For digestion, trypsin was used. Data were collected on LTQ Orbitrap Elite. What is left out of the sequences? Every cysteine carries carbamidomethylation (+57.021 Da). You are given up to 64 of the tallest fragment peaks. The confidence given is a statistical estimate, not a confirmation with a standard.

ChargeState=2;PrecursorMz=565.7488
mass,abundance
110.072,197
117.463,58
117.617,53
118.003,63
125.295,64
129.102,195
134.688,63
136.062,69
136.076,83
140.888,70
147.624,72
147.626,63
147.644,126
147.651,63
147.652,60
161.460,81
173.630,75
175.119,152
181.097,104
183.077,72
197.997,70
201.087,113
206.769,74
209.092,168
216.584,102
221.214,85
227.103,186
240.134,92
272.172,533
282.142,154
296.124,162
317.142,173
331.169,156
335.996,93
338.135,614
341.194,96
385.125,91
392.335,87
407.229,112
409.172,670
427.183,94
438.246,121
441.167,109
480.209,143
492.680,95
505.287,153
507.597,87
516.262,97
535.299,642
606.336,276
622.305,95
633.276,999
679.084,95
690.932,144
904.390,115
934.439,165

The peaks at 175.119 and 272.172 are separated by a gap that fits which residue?
Gap: 97.053 | Match: proline (P) | Residue mass: 97.053

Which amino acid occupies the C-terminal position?
R (arginine).

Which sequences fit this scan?
EPEAAPPS(ph)PR [99%]

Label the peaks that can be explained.
m/z 175.119: y1
m/z 183.077: internal-EA-18
m/z 201.087: internal-EA
m/z 209.092: b2-18
m/z 227.103: b2
m/z 240.134: internal-AAP
m/z 272.172: y2
m/z 317.142: y5^2
m/z 338.135: b3-18
m/z 341.194: y3-98
m/z 409.172: b4-18
m/z 427.183: b4
m/z 438.246: y4-98
m/z 480.209: b5-18
m/z 535.299: y5-98
m/z 606.336: y6-98
m/z 633.276: y5
m/z 904.390: y8

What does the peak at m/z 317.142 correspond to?
The ion y5^2 accounts for m/z 317.142: the last 5 residues (PPSPR), charge 2+.